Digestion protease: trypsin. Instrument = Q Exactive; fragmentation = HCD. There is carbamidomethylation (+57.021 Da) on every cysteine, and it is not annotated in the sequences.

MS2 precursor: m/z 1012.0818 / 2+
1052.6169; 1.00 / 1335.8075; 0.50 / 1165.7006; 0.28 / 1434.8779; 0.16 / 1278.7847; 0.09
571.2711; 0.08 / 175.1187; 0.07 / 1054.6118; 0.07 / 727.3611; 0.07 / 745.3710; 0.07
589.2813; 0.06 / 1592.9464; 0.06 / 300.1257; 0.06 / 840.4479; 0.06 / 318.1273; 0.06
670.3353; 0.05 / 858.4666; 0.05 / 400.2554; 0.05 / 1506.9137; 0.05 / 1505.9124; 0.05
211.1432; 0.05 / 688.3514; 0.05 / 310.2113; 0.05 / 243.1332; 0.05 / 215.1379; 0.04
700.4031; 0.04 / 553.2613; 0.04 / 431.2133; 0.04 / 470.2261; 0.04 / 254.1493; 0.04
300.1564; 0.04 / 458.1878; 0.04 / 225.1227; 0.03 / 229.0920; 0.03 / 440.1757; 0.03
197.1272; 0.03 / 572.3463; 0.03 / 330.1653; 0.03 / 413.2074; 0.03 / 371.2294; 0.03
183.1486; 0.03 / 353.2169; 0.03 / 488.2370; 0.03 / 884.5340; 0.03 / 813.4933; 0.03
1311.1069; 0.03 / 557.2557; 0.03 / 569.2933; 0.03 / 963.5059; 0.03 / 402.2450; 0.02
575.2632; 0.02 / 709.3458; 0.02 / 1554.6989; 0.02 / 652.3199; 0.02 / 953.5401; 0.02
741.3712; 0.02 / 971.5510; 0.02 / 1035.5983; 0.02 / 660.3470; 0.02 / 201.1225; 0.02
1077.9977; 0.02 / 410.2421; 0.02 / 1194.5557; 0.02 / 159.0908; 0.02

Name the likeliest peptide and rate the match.
TSELSAVGLLPAALQGINIR (99%)

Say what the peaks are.
* 175.1187 = y1
* 183.1486 = int LP-28
* 201.1225 = int LS
* 211.1432 = int LP
* 215.1379 = int EL-28
* 225.1227 = int EL-18
* 243.1332 = int EL
* 318.1273 = b3
* 330.1653 = int SEL
* 353.2169 = int LPAA
* 371.2294 = int LSAV
* 402.2450 = y3
* 431.2133 = b4
* 571.2711 = b6-18
* 572.3463 = y5
* 589.2813 = b6
* 670.3353 = b7-18
* 688.3514 = b7
* 700.4031 = y6
* 727.3611 = b8-18
* 745.3710 = b8
* 813.4933 = y7
* 840.4479 = b9-18
* 884.5340 = y8
* 1035.5983 = y10-17
* 1052.6169 = y10
* 1165.7006 = y11
* 1278.7847 = y12
* 1335.8075 = y13
* 1434.8779 = y14
* 1505.9124 = y15
* 1506.9137 = y15+i
* 1592.9464 = y16

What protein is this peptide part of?
Glucose-6-phosphate isomerase (LOC104220853, A0A1U7W784, Nicotiana sylvestris), residues 311 to 330; number of other genes with the same peptide: 1.